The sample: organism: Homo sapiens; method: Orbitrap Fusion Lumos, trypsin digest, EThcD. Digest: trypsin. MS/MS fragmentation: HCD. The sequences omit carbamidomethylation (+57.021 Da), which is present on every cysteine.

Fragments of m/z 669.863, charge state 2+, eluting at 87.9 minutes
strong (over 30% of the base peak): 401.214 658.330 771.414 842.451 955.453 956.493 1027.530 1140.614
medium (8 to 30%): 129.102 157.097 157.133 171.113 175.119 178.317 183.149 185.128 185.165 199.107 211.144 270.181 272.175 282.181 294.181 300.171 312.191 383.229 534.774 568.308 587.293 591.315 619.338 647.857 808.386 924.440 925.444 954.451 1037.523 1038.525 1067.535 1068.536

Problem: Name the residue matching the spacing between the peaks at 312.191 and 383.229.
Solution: For a gap of 71.038, the match is alanine (A), with residue mass 71.037.

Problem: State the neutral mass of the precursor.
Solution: 1337.711 Da, i.e. (m/z − 1.00728) × 2.

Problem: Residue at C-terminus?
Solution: Arginine, symbol R.

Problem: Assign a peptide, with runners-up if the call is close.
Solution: TPIANALAWPER
Conf.: secure, 99%
Close rivals: nothing close

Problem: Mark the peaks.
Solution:
internal IA-CO 157.133
a2 171.113
y1 175.119
internal PI-CO 183.149
internal IA 185.128
b2 199.107
internal PI 211.144
internal PIA 282.181
b3-H2O 294.181
b3 312.191
b4 383.229
y3 401.214
b6 568.308
y4 587.293
y11++ 619.338
y5 658.330
y6 771.414
y7 842.451
y8 956.493
y9 1027.530
y10 1140.614

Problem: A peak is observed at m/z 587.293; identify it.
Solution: The peak at m/z 587.293 is y4: the last 4 residues (WPER), charge 1+.

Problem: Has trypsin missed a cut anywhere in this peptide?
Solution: Zero.

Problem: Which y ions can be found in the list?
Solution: y1, y3, y4, y5, y6, y7, y8, y9, y10 and y11.